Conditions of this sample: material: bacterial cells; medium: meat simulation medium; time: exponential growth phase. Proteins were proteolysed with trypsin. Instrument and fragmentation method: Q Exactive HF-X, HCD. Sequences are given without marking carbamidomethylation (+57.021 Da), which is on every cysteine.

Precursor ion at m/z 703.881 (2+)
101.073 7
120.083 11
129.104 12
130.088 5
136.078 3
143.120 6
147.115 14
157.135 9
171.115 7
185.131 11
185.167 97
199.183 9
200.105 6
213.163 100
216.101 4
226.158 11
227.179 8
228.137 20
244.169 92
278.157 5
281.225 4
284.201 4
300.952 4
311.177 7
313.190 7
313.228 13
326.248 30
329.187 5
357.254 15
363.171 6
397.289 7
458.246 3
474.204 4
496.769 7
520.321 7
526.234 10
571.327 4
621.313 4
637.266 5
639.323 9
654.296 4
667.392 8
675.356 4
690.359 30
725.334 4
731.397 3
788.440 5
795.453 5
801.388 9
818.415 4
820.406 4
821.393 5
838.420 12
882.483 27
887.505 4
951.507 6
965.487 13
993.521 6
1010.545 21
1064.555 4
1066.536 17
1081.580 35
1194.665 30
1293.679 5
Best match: IGGLTFQPSEVMK
Probability: 0.99
Competing matches: none close
PTMs: none
Matched intensity: 20%
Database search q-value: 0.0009
Source protein: FtsW/RodA/SpoVE family cell cycle protein (RAK27_00470, A0AAW9JTW2)
Residues: 126-138
Observed mass: 1405.747 Da
Identified fragments:
101.073 7 immonium Q
120.083 11 immonium F
129.104 12 y1-18
130.088 5 y1-17
136.078 3 ?
143.120 6 a2
147.115 14 y1
157.135 9 ?
171.115 7 b2
185.131 11 ?
185.167 97 ?
199.183 9 ?
200.105 6 ?
213.163 100 ?
216.101 4 ?
226.158 11 ?
227.179 8 ?
228.137 20 b3
244.169 92 ?
278.157 5 y2
281.225 4 ?
284.201 4 ?
300.952 4 ?
311.177 7 ?
313.190 7 ?
313.228 13 ?
326.248 30 ?
329.187 5 ?
357.254 15 ?
363.171 6 ?
397.289 7 ?
458.246 3 ?
474.204 4 ?
496.769 7 ?
520.321 7 ?
526.234 10 ?
571.327 4 b6-18
621.313 4 ?
637.266 5 ?
639.323 9 ?
654.296 4 ?
667.392 8 ?
675.356 4 ?
690.359 30 y6
725.334 4 ?
731.397 3 ?
788.440 5 ?
795.453 5 ?
801.388 9 y7-17
818.415 4 y7
820.406 4 ?
821.393 5 ?
838.420 12 ?
882.483 27 ?
887.505 4 ?
951.507 6 ?
965.487 13 y8
993.521 6 ?
1010.545 21 ?
1064.555 4 ?
1066.536 17 y9
1081.580 35 ?
1194.665 30 ?
1293.679 5 y12